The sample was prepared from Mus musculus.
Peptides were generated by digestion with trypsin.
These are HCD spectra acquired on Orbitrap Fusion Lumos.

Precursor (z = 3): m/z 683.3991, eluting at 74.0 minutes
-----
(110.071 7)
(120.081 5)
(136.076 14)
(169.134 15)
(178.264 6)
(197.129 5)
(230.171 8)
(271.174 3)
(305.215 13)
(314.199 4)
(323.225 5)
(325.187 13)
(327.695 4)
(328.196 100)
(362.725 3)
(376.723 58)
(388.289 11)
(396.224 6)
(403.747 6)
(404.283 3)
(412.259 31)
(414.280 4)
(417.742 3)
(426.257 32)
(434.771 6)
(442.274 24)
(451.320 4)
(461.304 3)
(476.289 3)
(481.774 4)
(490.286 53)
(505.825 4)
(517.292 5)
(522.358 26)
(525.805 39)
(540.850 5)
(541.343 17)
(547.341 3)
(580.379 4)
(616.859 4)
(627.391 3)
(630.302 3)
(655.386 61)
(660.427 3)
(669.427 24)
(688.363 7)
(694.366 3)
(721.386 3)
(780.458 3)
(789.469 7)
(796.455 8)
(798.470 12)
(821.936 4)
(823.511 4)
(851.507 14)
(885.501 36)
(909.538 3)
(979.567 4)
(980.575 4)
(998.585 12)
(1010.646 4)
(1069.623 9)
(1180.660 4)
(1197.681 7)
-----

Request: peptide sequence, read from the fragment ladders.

Neutral precursor mass: 2047.175 Da, from m/z 683.3991 at charge 3+.

With water plus a proton (19.018) as the starting point, the y ladder from the C-terminus reads:
y2 522.358: +503.340 = a gap, perhaps A + K(+304.21)
y3 669.427: +147.069 = F
y4 798.470: +129.043 = E
y5 885.501: +87.031 = S
y6 998.585: +113.084 = L/I
y7 1069.623: +71.038 = A
y8 1197.681: +128.058 = Q
Spacing between the final y ion and MH+: 850.50 = residues left unassigned

The b series goes from the N-terminus, and its starting value is a proton (1.007):
b1 442.274: +441.267 = H with the terminal +304.21
b2 541.343: +99.069 = V
b3 655.386: +114.043 = N
b5 851.507: +196.121 = a gap, perhaps P + V
b6 979.567: +128.060 = Q

Result: (+304.21)-HVN[196.121]QALSEF[503.340], incomplete where a mass is shown. Each L may be isoleucine.

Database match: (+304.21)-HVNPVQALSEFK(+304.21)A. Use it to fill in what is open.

PV accounts for the 196.121 gap (calc. 196.121).
K(+304.21)A accounts for the 503.340 gap (calc. 503.339).
Total: 2047.171 Da calculated, 2047.175 Da from the precursor.

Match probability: 99%
Annotation: 522.358 y2; 669.427 y3; 798.470 y4; 885.501 y5; 998.585 y6; 1069.623 y7; 1197.681 y8; 442.274 b1; 541.343 b2; 271.174 b2^2; 655.386 b3; 328.196 b3^2; 376.723 b4^2; 851.507 b5; 426.257 b5^2; 979.567 b6; 490.286 b6^2; 525.805 b7^2; 780.458 y4-H2O; 980.575 y6-H2O; 1180.660 y8-NH3; 417.742 b5-NH3^2; 481.774 b6-NH3^2; 517.292 b7-NH3^2; 616.859 b9-H2O^2; 414.280 a1; 627.391 a3; 823.511 a5; 169.134 int PV-CO; 197.129 int PV; 325.187 int PVQ; 396.224 int PVQA; 412.259 int VQAL; 580.379 int FK(+304.21); 796.455 int SEFK(+304.21); 110.071 immonium H; 120.081 immonium F; 305.215 whole tag